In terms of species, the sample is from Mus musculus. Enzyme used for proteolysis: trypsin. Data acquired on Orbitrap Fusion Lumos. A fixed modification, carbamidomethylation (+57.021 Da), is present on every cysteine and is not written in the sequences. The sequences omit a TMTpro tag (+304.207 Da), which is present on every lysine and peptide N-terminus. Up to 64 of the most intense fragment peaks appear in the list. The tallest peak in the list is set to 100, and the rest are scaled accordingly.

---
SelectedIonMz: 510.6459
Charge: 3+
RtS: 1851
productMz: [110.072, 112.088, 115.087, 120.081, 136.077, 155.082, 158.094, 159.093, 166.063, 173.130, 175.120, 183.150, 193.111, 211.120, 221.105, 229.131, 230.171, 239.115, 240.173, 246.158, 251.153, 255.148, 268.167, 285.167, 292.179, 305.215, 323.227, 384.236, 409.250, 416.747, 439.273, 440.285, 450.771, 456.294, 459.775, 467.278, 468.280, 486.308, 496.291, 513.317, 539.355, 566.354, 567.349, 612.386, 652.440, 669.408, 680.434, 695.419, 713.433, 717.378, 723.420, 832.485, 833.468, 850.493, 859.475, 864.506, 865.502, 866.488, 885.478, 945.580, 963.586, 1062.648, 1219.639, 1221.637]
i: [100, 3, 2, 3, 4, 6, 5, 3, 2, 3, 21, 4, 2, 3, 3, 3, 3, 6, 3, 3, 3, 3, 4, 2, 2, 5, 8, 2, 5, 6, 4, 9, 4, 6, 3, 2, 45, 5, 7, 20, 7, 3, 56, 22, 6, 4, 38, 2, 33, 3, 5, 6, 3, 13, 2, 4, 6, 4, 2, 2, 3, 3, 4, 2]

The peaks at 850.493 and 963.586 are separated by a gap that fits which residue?
That is a gap of 113.093, so it matches leucine or isoleucine (L/I) (residue mass 113.084).

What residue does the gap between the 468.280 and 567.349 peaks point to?
The match is valine (V): gap 99.069, residue mass 99.068.

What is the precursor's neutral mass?
1528.916 Da. Working: subtract the proton mass 1.00728 from the m/z, then multiply by 3.

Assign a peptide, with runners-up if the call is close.
  YVIHTVGPIAR - 99%

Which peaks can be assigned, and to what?
imm H (110.072) | imm R-NH3 (112.088) | imm Y (136.077) | int GP (155.082) | y1-NH3 (158.094) | y1 (175.120) | int HT-CO (211.120) | int HT-H2O (221.105) | y2-NH3 (229.131) | int HT (239.115) | y2 (246.158) | int IH (251.153) | int GPI (268.167) | intact tag (305.215) | b4^2 (409.250) | y8-H2O^2 (416.747) | y4-NH3 (439.273) | a1 (440.285) | b5-H2O^2 (450.771) | y4 (456.294) | b5^2 (459.775) | b1 (468.280) | y5-NH3 (496.291) | y5 (513.317) | a2 (539.355) | b2 (567.349) | y6 (612.386) | a3 (652.440) | b10-H2O^2 (669.408) | b3 (680.434) | y7-H2O (695.419) | y7 (713.433) | y8-H2O (832.485) | y8-NH3 (833.468) | y8 (850.493) | y9 (963.586) | y10 (1062.648)

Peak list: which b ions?
b1, b2, b3, b4 and b5.

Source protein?
ADP-ribose glycohydrolase MACROD2 (Macrod2, Q3UYG8), residues 140 to 150.

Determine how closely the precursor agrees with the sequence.
Referenced to the computed m/z of 510.6423, the error is +7.1 ppm.

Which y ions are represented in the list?
y1, y2, y4, y5, y6, y7, y8, y9 and y10.